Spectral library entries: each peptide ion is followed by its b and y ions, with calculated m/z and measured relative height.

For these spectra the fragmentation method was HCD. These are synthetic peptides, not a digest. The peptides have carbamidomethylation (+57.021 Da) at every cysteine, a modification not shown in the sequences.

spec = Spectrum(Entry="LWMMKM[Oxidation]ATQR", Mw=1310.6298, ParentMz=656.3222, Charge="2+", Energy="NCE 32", peak_list=[
    (175.119, 39, "y1"),
    (300.171, 100, "b2"),
    (303.178, 4, "y2"),
    (375.700, 10, "y6^2+"),
    (404.225, 7, "y3"),
    (431.211, 28, "b3"),
    (441.220, 12, "y7^2+"),
    (475.262, 23, "y4"),
    (506.740, 40, "y8^2+"),
    (562.252, 3, "b4"),
    (599.780, 35, "y9^2+"),
    (622.298, 29, "y5"),
    (750.393, 28, "y6"),
    (881.433, 40, "y7"),
    (908.419, 2, "b7"),
    (1012.474, 55, "y8"),
    (1198.553, 2, "y9")
])

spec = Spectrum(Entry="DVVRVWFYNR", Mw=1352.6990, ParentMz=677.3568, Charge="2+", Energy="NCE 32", peak_list=[
    (175.119, 26, "y1"),
    (215.103, 20, "b2"),
    (289.162, 4, "y2"),
    (314.171, 5, "b3"),
    (378.214, 1, "b6^2+"),
    (451.748, 1, "b7^2+"),
    (452.225, 7, "y3"),
    (470.272, 10, "b4"),
    (520.775, 4, "y7^2+"),
    (569.341, 5, "b5"),
    (570.309, 6, "y8^2+"),
    (599.294, 13, "y4"),
    (619.843, 100, "y9^2+"),
    (755.420, 11, "b6"),
    (785.373, 27, "y5"),
    (884.441, 23, "y6"),
    (902.488, 16, "b7"),
    (1040.542, 1, "y7"),
    (1065.552, 9, "b8"),
    (1179.595, 11, "b9")
])

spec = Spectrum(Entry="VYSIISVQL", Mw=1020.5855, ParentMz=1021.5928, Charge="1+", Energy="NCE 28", peak_list=[
    (260.160, 54, "y2"),
    (263.139, 34, "b2"),
    (350.171, 81, "b3"),
    (359.229, 15, "y3"),
    (446.261, 14, "y4"),
    (463.255, 100, "b4"),
    (559.345, 24, "y5"),
    (576.339, 48, "b5"),
    (663.371, 27, "b6"),
    (672.429, 3, "y6"),
    (762.440, 12, "b7"),
    (890.498, 7, "b8")
])

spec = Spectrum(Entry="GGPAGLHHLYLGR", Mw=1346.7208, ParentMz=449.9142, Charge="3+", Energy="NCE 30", peak_list=[
    (115.050, 7, "b2"),
    (175.119, 14, "y1"),
    (212.103, 17, "b3"),
    (232.140, 4, "y2"),
    (283.140, 6, "b4"),
    (345.224, 9, "y3"),
    (379.719, 25, "y6^2+"),
    (448.248, 29, "y7^2+"),
    (508.288, 30, "y4"),
    (533.301, 57, "y9^2+"),
    (568.820, 100, "y10^2+"),
    (617.346, 33, "y11^2+"),
    (621.372, 27, "y5"),
    (758.431, 27, "y6")
])

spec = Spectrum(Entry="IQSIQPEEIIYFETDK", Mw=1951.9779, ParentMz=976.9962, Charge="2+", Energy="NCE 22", peak_list=[
    (147.113, 1, "y1"),
    (242.150, 41, "b2"),
    (329.182, 31, "b3"),
    (363.187, 4, "y3"),
    (442.266, 21, "b4"),
    (492.230, 7, "y4"),
    (570.325, 56, "b5"),
    (639.298, 9, "y5"),
    (692.338, 1, "y11^2+"),
    (756.367, 7, "y12^2+"),
    (802.362, 13, "y6"),
    (812.909, 1, "y13^2+"),
    (856.425, 10, "y14^2+"),
    (915.446, 7, "y7"),
    (920.454, 7, "y15^2+"),
    (925.463, 5, "b8"),
    (1028.530, 4, "y8"),
    (1038.547, 3, "b9"),
    (1151.631, 5, "b10"),
    (1157.573, 3, "y9"),
    (1286.615, 2, "y10"),
    (1314.694, 2, "b11"),
    (1383.668, 100, "y11"),
    (1511.726, 23, "y12"),
    (1624.810, 2, "y13"),
    (1711.843, 10, "y14")
])